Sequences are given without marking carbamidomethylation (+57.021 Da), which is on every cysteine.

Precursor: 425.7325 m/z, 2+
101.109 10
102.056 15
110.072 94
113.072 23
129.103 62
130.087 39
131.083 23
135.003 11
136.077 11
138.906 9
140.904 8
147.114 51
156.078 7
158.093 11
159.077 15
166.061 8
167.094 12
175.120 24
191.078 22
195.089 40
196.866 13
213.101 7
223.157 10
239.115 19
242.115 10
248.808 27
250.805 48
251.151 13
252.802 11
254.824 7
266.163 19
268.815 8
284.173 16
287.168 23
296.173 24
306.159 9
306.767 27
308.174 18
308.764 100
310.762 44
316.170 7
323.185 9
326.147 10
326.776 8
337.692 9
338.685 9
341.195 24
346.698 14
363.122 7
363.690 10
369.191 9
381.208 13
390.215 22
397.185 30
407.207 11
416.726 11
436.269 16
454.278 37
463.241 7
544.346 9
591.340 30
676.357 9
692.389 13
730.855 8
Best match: ASTHIGHK (secure)
Formula: C36H59N13O11
Precursor mass error: +5.6 ppm
From protein: MICOS complex subunit MIC60 (MIC60, Q5A044)
Residues: 165-172
Organism: Candida albicans
Specificity: one end was not made by the enzyme
Stretches of unproven order: none
Assigned peaks: 101.109 is imm K | 110.072 is imm H | 129.103 is y1-H2O | 130.087 is y1-NH3 | 131.083 is a2 | 147.114 is y1 | 159.077 is b2 | 242.115 is b3-H2O | 266.163 is y2-H2O | 284.173 is y2 | 296.173 is y5 2+ | 308.174 is HIG internal | 323.185 is y3-H2O | 326.147 is STH internal | 337.692 is y6-H2O 2+ | 341.195 is y3 | 346.698 is y6 2+ | 369.191 is a4 | 381.208 is y7-H2O 2+ | 390.215 is y7 2+ | 397.185 is b4 | 416.726 is precursor-H2O 2+ | 436.269 is y4-H2O | 454.278 is y4 | 591.340 is y5 | 692.389 is y6

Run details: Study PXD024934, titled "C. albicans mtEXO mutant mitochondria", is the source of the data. The biological material was derived from Candida albicans. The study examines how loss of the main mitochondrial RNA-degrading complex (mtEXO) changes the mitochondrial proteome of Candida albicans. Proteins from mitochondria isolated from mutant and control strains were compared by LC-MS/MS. The sample: material: isolated mitochondria; extract: FASP trypsin digest. The peptides result from digestion with trypsin. Run on LTQ Orbitrap Elite, fragmented with HCD.